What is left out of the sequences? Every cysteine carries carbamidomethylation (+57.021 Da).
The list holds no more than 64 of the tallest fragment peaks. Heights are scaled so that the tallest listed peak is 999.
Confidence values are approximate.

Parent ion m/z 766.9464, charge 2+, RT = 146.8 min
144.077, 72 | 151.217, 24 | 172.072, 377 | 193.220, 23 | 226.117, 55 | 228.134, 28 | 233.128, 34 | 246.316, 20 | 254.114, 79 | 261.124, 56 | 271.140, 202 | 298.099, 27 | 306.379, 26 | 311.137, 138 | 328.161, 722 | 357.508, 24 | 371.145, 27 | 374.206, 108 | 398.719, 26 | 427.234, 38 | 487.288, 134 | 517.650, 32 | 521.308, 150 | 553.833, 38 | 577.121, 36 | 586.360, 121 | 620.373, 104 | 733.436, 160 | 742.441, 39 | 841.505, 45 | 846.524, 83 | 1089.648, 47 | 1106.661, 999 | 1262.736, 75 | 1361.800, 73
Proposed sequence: (carb)-QVGVPYIIVFLNK
Match confidence: 0.85
PTMs: carbamylation on the N-terminus
Calculated monoisotopic mass: 1531.8763 Da
Precursor mass error: +1.3 ppm
Share of listed intensity explained: 82%
Backbone bonds with an ion: 6 of 12
What each peak is: [(521.308, "y4"), (620.373, "y5"), (1106.661, "y9"), (553.833, "y9++"), (1262.736, "y11"), (172.072, "b1"), (271.140, "b2"), (328.161, "b3"), (427.234, "b4"), (254.114, "b2-NH3"), (311.137, "b3-NH3"), (144.077, "a1"), (228.134, "int LN"), (233.128, "int PY-CO"), (261.124, "int PY"), (374.206, "int PYI"), (487.288, "int PYII"), (586.360, "int PYIIV")]

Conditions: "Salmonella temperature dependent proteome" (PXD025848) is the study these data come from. Sample organism: Salmonella enterica subsp. enterica serovar Typhimurium str. 14028S. Digestion was done with trypsin. Run on Q Exactive.